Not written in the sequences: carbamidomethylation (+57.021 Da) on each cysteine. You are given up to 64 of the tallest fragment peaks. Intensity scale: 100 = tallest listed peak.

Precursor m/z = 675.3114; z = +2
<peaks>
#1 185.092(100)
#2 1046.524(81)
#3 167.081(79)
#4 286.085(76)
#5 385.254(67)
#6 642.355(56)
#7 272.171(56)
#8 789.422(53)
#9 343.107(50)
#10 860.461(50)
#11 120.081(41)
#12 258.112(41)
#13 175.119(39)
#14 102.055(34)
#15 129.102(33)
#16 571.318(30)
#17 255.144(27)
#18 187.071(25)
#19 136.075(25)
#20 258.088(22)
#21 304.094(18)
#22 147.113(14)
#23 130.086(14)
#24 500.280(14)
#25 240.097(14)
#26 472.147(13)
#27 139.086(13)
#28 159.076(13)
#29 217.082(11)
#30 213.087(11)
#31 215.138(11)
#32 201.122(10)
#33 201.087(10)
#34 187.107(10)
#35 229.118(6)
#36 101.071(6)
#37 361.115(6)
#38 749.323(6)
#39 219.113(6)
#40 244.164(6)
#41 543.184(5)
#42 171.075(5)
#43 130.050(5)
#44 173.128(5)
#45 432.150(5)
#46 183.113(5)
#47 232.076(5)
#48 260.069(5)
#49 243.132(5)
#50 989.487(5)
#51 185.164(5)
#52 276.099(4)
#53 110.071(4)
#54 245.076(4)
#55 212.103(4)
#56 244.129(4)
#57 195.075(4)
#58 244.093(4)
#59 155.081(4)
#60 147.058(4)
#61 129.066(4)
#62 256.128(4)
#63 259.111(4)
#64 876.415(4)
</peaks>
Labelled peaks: y1 at 175.119; y2 at 272.171; y3 at 385.254; y4 at 500.280; y5 at 571.318; y6 at 642.355; y7 at 789.422; y8 at 860.461; y10 at 1046.524; b2 at 304.094; b3 at 361.115; y2-NH3 at 255.144; b2-H2O at 286.085; b3-H2O at 343.107; b4-H2O at 472.147; b5-H2O at 543.184; a2 at 276.099; GE-CO internal at 159.076; GE internal at 187.071; EA internal at 201.087; DI-CO internal at 201.122; AF internal at 219.113; DI internal at 229.118; immonium E at 102.055; immonium F at 120.081
Call: (+43.01)-EMGEAFAADIPR
P(correct): 99%
Modified residues: carbamylation on the N-terminus
Formula: C57H88N16O20S
Monoisotopic mass: 1348.6082 Da
Precursor error: +0.1 ppm
Backbone bonds with an ion: 10 of 11
Organism: Homo sapiens
Order taken from the database: E1-M2

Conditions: The sample was taken from Homo sapiens. Experimental condition: run type: fraction series; material: post-mortem brain tissue; clinical group: dementia; fraction: ERLIC fraction 13. The proteins had been digested by trypsin. The fragmentation method was HCD.